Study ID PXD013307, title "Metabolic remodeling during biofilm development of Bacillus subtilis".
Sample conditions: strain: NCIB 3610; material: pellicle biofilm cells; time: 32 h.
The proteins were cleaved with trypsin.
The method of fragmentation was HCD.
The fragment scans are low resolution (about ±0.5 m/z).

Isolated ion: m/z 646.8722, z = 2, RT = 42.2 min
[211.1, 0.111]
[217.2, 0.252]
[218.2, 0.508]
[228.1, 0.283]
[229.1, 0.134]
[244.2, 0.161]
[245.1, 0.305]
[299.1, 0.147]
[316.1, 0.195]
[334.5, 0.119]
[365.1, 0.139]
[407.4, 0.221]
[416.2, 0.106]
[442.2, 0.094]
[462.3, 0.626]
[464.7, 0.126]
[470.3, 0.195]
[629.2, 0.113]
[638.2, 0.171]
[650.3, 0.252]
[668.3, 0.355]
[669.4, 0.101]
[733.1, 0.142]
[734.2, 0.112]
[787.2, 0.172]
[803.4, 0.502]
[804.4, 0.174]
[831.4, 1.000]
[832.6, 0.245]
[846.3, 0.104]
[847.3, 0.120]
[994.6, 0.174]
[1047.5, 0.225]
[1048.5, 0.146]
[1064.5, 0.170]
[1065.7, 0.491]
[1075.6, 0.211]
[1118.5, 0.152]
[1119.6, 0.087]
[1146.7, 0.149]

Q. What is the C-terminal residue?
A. K, that is, lysine.

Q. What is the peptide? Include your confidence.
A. RISLPTYPFAK (confidence 98%)

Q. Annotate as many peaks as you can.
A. [(218.2, "y2"), (365.1, "y3"), (416.2, "b7²⁺"), (442.2, "a4"), (462.3, "y4"), (464.7, "b8²⁺"), (470.3, "b4"), (650.3, "b6-H2O"), (668.3, "b6"), (669.4, "b6 13C"), (803.4, "a7"), (831.4, "b7"), (832.6, "b7 13C"), (1075.6, "b9"), (1146.7, "b10")]

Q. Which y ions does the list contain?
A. y2, y3 and y4.